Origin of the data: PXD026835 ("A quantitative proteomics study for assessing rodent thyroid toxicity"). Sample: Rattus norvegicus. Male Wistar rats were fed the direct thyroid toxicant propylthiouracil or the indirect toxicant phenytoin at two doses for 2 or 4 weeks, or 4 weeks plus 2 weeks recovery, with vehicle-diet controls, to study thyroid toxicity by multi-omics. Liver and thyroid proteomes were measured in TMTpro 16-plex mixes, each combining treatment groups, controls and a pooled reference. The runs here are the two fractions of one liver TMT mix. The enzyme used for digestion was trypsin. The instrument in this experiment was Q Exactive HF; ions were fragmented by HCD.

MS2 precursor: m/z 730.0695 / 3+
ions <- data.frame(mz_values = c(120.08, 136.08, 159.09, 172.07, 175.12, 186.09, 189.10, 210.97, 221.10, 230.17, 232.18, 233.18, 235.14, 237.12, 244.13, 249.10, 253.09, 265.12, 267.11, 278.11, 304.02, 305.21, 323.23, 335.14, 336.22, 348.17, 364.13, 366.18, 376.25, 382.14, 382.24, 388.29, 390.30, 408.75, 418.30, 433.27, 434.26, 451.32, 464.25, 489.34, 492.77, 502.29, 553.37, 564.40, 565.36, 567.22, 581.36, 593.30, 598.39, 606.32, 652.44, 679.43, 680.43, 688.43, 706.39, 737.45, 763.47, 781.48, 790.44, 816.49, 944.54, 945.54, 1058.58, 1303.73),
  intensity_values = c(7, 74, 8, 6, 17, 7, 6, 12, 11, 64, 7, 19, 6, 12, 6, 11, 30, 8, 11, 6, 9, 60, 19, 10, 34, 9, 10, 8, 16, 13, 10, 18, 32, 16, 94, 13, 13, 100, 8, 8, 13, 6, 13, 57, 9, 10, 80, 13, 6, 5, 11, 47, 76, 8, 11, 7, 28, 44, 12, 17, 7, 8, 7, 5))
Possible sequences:
* [TMTpro]-LYVTYNGQEHDIK[TMTpro]	99%
Mods: a TMTpro tag on the N-terminus and a TMTpro tag on K13
Chemical formula: C87[13C]14H156N20[15N]4O29
Calculated monoisotopic mass: 2187.1821 Da
Error: +2.1 ppm
Bond coverage: 11 of 12
Observed mass: 2187.187 Da
Residues whose order the peaks leave open: G7-Q8
Fragment annotation: 451.32 = y(1); 418.30 = b(1); 581.36 = b(2); 680.43 = b(3); 136.08 = imm. Y; 305.21 = whole tag; 564.40 = y(2); 679.43 = y(3); 781.48 = b(4); 390.30 = a(1); 253.09 = int(HD); 763.47 = b(4)-H2O; 816.49 = y(4); 408.75 = y(4)++; 382.14 = int(EHD); 553.37 = a(2); 237.12 = int(TY-CO); 267.11 = int(EH); 652.44 = a(3); 249.10 = int(EH-H2O); 335.14 = int(YNG); 364.13 = int(EHD-H2O); 265.12 = int(TY); 366.18 = int(HDI); 945.54 = y(5); 186.09 = int(GQ); 1058.58 = b(6); 944.54 = b(5); 278.11 = int(YN); 172.07 = int(NG)